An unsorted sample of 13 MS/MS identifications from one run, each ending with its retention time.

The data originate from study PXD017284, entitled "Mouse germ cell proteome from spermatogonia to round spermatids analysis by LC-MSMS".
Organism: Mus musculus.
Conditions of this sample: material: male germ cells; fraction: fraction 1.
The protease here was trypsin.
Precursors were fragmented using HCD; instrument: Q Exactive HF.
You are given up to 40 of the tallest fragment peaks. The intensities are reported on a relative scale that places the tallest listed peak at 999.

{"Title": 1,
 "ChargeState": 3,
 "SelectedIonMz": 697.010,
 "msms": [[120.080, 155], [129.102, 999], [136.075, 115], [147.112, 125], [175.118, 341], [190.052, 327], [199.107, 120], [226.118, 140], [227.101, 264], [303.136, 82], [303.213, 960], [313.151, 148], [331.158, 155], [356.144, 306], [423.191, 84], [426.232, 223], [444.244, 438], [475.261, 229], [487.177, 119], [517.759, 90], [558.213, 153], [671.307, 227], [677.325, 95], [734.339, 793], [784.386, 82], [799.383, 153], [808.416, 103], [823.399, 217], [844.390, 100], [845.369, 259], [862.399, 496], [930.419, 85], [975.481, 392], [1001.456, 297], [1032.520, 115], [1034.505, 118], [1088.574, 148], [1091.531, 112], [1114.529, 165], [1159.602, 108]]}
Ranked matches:
#1 SDKLPEEMALLQGSN[Deamidated]GDKR (prob. 0.98)
Fragment ions:
* 175.118 = y1
* 199.107 = PE-CO internal
* 227.101 = PE internal
* 303.213 = y2
* 313.151 = b3-H2O
* 331.158 = b3
* 356.144 = PEE internal
* 423.191 = y8-NH3++
* 426.232 = b4-H2O
* 444.244 = b4
* 475.261 = y4
* 671.307 = PEEMAL internal
* 677.325 = y6
* 734.339 = y7
* 799.383 = b7
* 823.399 = y15++
* 844.390 = y8-H2O
* 845.369 = y8-NH3
* 862.399 = y8
* 930.419 = b8
* 975.481 = y9
* 1001.456 = b9
* 1088.574 = y10
* 1159.602 = y11
Recorded at 52.7 min

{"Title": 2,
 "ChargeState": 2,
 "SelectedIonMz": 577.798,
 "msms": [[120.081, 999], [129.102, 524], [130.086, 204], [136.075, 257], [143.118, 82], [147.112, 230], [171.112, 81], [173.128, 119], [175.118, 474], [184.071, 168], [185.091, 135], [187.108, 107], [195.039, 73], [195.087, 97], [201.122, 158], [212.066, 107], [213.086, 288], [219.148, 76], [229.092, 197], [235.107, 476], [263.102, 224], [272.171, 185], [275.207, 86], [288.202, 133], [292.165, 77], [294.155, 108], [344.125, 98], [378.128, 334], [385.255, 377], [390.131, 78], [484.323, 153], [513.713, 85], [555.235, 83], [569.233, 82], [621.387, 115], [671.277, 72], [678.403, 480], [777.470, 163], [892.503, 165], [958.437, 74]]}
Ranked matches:
#1 N[Deamidated]FDVGHVPIR (prob. 0.98)
Fragment ions:
* 120.081 = F immonium
* 175.118 = y1
* 195.087 = GH internal
* 235.107 = a2
* 263.102 = b2
* 288.202 = y2
* 294.155 = VGH internal
* 378.128 = b3
* 385.255 = y3
* 484.323 = y4
* 621.387 = y5
* 671.277 = b6
* 678.403 = y6
* 777.470 = y7
* 892.503 = y8
Recorded at 50.5 min

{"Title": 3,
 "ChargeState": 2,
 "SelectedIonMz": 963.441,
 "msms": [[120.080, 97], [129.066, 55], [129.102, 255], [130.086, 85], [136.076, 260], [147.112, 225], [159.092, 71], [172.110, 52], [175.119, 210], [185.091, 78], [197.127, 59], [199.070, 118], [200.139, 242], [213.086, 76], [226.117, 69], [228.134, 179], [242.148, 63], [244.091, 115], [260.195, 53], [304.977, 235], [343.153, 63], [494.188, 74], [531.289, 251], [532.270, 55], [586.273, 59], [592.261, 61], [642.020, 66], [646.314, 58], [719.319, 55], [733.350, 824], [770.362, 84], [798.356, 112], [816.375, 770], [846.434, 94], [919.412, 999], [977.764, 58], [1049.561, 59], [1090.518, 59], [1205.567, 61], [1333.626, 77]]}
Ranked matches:
#1 YSNEVQDMILSN[Deamidated]AVADR (prob. 0.95)
Fragment ions:
* 136.076 = Y immonium
* 175.119 = y1
* 242.148 = AVA internal
* 494.188 = b4
* 531.289 = y5
* 646.314 = y6
* 733.350 = y7
* 846.434 = y8
* 1205.567 = y11
* 1333.626 = y12
Recorded at 68.3 min

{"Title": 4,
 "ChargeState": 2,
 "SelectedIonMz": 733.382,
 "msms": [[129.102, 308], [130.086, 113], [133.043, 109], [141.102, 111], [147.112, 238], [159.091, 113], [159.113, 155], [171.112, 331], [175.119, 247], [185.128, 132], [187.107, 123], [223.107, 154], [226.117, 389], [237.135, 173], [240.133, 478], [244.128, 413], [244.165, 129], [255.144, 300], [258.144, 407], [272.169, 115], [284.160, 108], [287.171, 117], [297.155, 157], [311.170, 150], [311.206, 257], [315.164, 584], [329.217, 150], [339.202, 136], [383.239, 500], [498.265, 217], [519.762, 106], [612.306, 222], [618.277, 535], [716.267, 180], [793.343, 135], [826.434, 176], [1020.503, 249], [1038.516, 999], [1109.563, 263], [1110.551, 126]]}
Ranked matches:
#1 IGSVAPDTINN[Deamidated]HVK (prob. 0.98)
Fragment ions:
* 129.102 = y1-H2O
* 130.086 = y1-NH3
* 147.112 = y1
* 159.113 = SV-CO internal
* 171.112 = b2
* 187.107 = SV internal
* 226.117 = GSV-H2O internal
* 237.135 = HV internal
* 240.133 = b3-H2O
* 244.128 = GSV internal
* 258.144 = b3
* 315.164 = GSVA internal
* 339.202 = b4-H2O
* 383.239 = y3
* 498.265 = y4
* 519.762 = y9++
* 612.306 = y5
* 826.434 = y7
* 1020.503 = y9-H2O
* 1038.516 = y9
* 1109.563 = y10
Recorded at 29.5 min

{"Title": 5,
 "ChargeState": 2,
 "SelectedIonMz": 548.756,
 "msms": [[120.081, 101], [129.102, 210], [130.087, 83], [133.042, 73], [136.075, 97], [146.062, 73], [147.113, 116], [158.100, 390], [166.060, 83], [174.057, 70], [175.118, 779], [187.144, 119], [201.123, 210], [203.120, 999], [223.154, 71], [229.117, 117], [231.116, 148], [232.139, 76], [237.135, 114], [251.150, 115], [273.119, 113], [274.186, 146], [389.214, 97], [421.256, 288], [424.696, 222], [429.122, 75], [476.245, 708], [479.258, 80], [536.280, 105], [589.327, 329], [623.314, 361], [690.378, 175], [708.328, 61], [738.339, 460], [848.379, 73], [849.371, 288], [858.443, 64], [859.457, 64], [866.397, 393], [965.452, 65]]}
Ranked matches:
#1 MVQN[Deamidated]SDFVR (prob. 0.99)
Fragment ions:
* 120.081 = F immonium
* 175.118 = y1
* 203.120 = a2
* 231.116 = b2
* 274.186 = y2
* 421.256 = y3
* 424.696 = y7-H2O++
* 536.280 = y4
* 623.314 = y5
* 738.339 = y6
* 848.379 = y7-H2O
* 849.371 = y7-NH3
* 866.397 = y7
Recorded at 32.7 min

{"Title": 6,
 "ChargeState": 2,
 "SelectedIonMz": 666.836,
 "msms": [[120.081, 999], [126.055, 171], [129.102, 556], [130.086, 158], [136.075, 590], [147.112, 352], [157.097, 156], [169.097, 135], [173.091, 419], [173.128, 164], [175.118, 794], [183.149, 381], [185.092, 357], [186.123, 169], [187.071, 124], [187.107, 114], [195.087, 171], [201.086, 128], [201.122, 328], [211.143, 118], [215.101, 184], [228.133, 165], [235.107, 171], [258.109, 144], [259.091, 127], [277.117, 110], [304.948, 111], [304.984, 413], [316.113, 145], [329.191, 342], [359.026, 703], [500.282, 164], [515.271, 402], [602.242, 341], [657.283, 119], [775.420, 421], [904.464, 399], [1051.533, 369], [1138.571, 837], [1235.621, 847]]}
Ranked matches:
#1 PPSFEFLWGPR (prob. 0.99)
Fragment ions:
* 120.081 = F immonium
* 157.097 = PS-CO internal
* 175.118 = y1
* 185.092 = PS internal
* 235.107 = SF internal
* 277.117 = FE internal
* 329.191 = y3
* 515.271 = y4
* 775.420 = y6
* 904.464 = y7
* 1051.533 = y8
* 1138.571 = y9
* 1235.621 = y10
Recorded at 81.2 min

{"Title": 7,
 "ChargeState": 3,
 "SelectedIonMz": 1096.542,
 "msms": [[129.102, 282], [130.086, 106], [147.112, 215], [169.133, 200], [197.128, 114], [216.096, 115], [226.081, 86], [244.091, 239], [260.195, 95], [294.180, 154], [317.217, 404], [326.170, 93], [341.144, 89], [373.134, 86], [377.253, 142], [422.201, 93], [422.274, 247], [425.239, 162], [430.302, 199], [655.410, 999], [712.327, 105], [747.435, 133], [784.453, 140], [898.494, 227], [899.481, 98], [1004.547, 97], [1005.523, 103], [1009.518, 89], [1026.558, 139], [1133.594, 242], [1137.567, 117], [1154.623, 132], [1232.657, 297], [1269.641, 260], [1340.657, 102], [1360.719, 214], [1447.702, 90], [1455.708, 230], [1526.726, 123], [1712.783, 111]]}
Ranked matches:
#1 KPPVPLDWAEVQSQGEAN[Deamidated]ADQQNEPQLGLK (prob. 0.90)
#2 KPPVPLDWAEVQSQGEANADQQNEPQLGLK selected as M+1 (prob. 0.05)
Fragment ions for the first candidate:
* 129.102 = y1-H2O
* 130.086 = y1-NH3
* 147.112 = y1
* 169.133 = PV-CO internal
* 197.128 = PV internal
* 216.096 = QS internal
* 244.091 = DQ internal
* 260.195 = y2
* 294.180 = PPV internal
* 317.217 = y3
* 326.170 = PLD internal
* 341.144 = NEP internal
* 373.134 = GEAN[Deamidated] internal
* 422.274 = b4
* 425.239 = VPLD internal
* 430.302 = y4
* 655.410 = y6
* 712.327 = PLDWAE internal
* 747.435 = b7
* 784.453 = y7
* 898.494 = y8
* 1004.547 = b9
* 1009.518 = y9-NH3
* 1026.558 = y9
* 1133.594 = b10
* 1137.567 = y10-NH3
* 1154.623 = y10
* 1232.657 = b11
* 1269.641 = y11
* 1340.657 = y12
* 1360.719 = b12
* 1455.708 = y13
* 1526.726 = y14
* 1712.783 = y16
Recorded at 71.6 min

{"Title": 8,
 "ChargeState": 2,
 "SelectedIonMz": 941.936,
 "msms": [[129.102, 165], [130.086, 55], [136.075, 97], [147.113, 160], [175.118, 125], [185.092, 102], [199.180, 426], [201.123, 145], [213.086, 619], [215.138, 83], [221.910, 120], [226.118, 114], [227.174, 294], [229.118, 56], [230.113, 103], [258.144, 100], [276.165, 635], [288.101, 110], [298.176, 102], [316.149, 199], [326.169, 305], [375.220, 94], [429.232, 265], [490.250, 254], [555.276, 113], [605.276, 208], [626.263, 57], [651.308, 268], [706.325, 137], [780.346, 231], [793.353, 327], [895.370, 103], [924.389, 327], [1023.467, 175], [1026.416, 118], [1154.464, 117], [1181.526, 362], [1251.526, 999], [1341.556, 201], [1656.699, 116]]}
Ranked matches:
#1 LLSDLC[Carbamidomethyl]GTVMSTN[Deamidated]DVEK (prob. 0.99)
Fragment ions:
* 129.102 = y1-H2O
* 130.086 = y1-NH3
* 147.113 = y1
* 199.180 = a2
* 201.123 = LS internal
* 227.174 = b2
* 229.118 = DL internal
* 258.144 = y2-H2O
* 316.149 = LSD internal
* 375.220 = y3
* 429.232 = b4
* 490.250 = y4
* 605.276 = y5
* 706.325 = y6
* 793.353 = y7
* 924.389 = y8
* 1023.467 = y9
* 1181.526 = y11
* 1341.556 = y12
* 1656.699 = y15
Recorded at 61.8 min

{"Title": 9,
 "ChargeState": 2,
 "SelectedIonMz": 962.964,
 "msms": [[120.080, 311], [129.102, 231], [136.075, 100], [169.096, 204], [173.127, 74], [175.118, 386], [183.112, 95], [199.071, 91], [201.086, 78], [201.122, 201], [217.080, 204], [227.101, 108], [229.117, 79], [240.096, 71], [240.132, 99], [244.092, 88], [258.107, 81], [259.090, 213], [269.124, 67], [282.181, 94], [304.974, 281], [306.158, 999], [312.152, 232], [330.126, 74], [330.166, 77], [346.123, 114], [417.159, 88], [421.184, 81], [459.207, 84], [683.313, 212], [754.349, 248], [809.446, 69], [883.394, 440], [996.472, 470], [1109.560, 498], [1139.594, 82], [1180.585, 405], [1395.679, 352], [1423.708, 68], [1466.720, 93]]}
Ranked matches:
#1 LSEEASQALIEAYVN[Deamidated]MR (prob. 0.99)
Fragment ions:
* 136.075 = Y immonium
* 173.127 = a2
* 175.118 = y1
* 183.112 = b2-H2O
* 199.071 = SE-H2O internal
* 201.086 = EA internal
* 201.122 = b2
* 217.080 = SE internal
* 259.090 = EE internal
* 306.158 = y2
* 312.152 = b3-H2O
* 330.126 = EEA internal
* 330.166 = b3
* 346.123 = SEE internal
* 417.159 = SEEA internal
* 421.184 = y3
* 459.207 = b4
* 683.313 = y5
* 754.349 = y6
* 883.394 = y7
* 996.472 = y8
* 1109.560 = y9
* 1180.585 = y10
* 1395.679 = y12
* 1466.720 = y13
Recorded at 80.6 min

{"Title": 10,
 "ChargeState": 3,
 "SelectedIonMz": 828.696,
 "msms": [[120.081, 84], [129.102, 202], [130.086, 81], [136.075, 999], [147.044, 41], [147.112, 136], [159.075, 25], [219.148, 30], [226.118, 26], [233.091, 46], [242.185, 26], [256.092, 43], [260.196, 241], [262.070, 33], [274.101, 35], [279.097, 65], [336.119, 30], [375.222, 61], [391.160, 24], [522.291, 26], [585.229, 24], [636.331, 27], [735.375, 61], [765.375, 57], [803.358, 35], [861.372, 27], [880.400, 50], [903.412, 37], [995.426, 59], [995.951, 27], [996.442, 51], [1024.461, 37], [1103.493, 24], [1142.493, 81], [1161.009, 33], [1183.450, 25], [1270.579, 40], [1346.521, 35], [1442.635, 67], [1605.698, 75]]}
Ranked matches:
#1 YN[Deamidated]GTGGQSIYGDKFDDENFDLK (prob. 0.98)
Fragment ions:
* 120.081 = F immonium
* 129.102 = y1-H2O
* 130.086 = y1-NH3
* 136.075 = Y immonium
* 147.112 = y1
* 159.075 = GT internal
* 242.185 = y2-H2O
* 256.092 = N[Deamidated]GT-H2O internal
* 260.196 = y2
* 262.070 = b2-NH3
* 274.101 = N[Deamidated]GT internal
* 279.097 = b2
* 336.119 = b3
* 375.222 = y3
* 391.160 = ENF internal
* 522.291 = y4
* 636.331 = y5
* 765.375 = y6
* 803.358 = y13++
* 861.372 = b9-H2O
* 880.400 = y7
* 903.412 = y15++
* 995.426 = y8
* 995.951 = y17++
* 1024.461 = y18++
* 1103.493 = y20++
* 1142.493 = y9
* 1161.009 = y21++
* 1270.579 = y10
* 1442.635 = y12
* 1605.698 = y13
Recorded at 63.4 min

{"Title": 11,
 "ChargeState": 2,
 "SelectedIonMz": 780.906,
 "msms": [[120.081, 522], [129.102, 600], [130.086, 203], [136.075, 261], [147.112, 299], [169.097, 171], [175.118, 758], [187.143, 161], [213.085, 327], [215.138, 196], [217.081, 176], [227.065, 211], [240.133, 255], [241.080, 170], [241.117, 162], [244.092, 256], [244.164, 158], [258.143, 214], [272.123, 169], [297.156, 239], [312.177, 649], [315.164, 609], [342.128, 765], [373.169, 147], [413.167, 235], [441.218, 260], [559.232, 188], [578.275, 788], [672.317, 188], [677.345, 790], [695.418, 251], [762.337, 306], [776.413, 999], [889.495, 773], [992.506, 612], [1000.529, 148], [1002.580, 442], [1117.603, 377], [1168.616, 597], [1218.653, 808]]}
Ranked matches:
#1 AN[Deamidated]GVTDLLVVHEHR (prob. 0.95)
Fragment ions:
* 175.118 = y1
* 217.081 = TD internal
* 227.065 = b3-NH3
* 240.133 = GVT-H2O internal
* 244.092 = b3
* 258.143 = GVT internal
* 272.123 = N[Deamidated]GV internal
* 312.177 = y2
* 373.169 = N[Deamidated]GVT internal
* 441.218 = y3
* 559.232 = b6
* 578.275 = y4
* 672.317 = b7
* 677.345 = y5
* 776.413 = y6
* 889.495 = y7
* 1002.580 = y8
* 1117.603 = y9
* 1218.653 = y10
Recorded at 49.6 min

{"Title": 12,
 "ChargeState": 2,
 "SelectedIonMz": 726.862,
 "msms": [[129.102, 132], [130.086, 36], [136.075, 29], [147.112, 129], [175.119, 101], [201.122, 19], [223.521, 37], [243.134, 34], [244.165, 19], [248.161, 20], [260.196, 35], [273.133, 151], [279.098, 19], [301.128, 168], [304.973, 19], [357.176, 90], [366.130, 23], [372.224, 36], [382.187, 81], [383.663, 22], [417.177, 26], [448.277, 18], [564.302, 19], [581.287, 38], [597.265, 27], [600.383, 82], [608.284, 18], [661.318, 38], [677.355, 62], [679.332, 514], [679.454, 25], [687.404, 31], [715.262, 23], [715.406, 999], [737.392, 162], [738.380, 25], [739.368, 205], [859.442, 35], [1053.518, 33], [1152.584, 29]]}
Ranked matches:
#1 HYVGHGN[Deamidated]AINELK (prob. 0.95)
Fragment ions:
* 129.102 = y1-H2O
* 130.086 = y1-NH3
* 136.075 = Y immonium
* 147.112 = y1
* 260.196 = y2
* 273.133 = a2
* 301.128 = b2
* 357.176 = INE internal
* 382.187 = b3-H2O
* 383.663 = b7++
* 597.265 = b11++
* 687.404 = y6
* 859.442 = y8
* 1053.518 = y10
* 1152.584 = y11
Recorded at 26.1 min

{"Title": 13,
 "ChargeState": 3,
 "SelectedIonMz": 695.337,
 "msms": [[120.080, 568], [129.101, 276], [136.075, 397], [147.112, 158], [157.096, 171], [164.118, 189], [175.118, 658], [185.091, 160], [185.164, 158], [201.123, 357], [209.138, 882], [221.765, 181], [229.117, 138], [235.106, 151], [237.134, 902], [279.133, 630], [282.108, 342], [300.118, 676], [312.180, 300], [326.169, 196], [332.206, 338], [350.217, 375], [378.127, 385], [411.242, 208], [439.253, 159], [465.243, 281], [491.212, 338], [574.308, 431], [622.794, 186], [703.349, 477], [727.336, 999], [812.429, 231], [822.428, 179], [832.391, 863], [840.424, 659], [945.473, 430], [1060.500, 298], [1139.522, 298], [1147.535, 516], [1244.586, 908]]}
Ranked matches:
#1 HVIN[Deamidated]FDLPSDIEEYVHR (prob. 0.98)
Fragment ions:
* 120.080 = F immonium
* 136.075 = Y immonium
* 157.096 = PS-CO internal
* 175.118 = y1
* 185.091 = PS internal
* 201.123 = IN[Deamidated]-CO internal
* 209.138 = a2
* 229.117 = IN[Deamidated] internal
* 237.134 = b2
* 282.108 = PSD-H2O internal
* 300.118 = PSD internal
* 312.180 = y2
* 326.169 = DLP internal
* 332.206 = b3-H2O
* 350.217 = b3
* 378.127 = N[Deamidated]FD internal
* 411.242 = y3
* 465.243 = b4
* 491.212 = IN[Deamidated]FD internal
* 574.308 = y4
* 622.794 = y10++
* 703.349 = y5
* 727.336 = b6
* 812.429 = a7
* 832.391 = y6
* 840.424 = b7
* 945.473 = y7
* 1060.500 = y8
* 1139.522 = b10
* 1147.535 = y9
* 1244.586 = y10
Recorded at 77.6 min